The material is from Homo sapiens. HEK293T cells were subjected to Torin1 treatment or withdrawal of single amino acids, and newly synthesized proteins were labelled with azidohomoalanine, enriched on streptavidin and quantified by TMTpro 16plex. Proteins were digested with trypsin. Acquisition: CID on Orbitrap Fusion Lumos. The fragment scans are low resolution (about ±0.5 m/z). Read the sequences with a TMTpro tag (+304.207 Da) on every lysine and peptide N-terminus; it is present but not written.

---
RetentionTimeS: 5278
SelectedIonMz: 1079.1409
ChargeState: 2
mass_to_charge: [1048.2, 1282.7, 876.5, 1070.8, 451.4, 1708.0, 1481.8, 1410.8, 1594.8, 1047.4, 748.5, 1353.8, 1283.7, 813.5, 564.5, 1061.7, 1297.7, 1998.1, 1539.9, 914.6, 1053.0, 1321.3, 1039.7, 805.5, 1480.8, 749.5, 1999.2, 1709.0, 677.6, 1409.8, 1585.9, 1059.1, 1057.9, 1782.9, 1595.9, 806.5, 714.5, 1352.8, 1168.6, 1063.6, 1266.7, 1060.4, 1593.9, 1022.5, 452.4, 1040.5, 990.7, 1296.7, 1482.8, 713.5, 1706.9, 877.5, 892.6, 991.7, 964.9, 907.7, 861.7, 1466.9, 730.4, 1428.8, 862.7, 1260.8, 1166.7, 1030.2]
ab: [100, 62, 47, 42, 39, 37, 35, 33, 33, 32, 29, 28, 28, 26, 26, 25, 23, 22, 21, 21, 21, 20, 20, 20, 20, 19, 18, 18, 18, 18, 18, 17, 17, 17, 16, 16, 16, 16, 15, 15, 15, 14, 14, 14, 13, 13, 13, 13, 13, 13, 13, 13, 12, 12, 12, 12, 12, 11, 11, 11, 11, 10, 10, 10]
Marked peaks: 451.4 [y1], 452.4 [y1 iso1], 564.5 [y2], 677.6 [y3], 748.5 [y4], 805.5 [b5], 861.7 [y5], 892.6 [b6], 990.7 [y6], 1022.5 [b7-NH3], 1039.7 [b7], 1296.7 [b9], 1352.8 [y9], 1409.8 [b10], 1480.8 [b11], 1593.9 [b12], 1706.9 [b13]
ID: ASQTLSFQEIALLK (confidence 0.99)
Modifications: only the fixed ones; Calculated monoisotopic mass: 2156.2702 Da; Intensity explained: 23%; Taxon: Homo sapiens; Precursor neutral mass: 2156.267 Da; Residues whose order the peaks leave open: A1-L5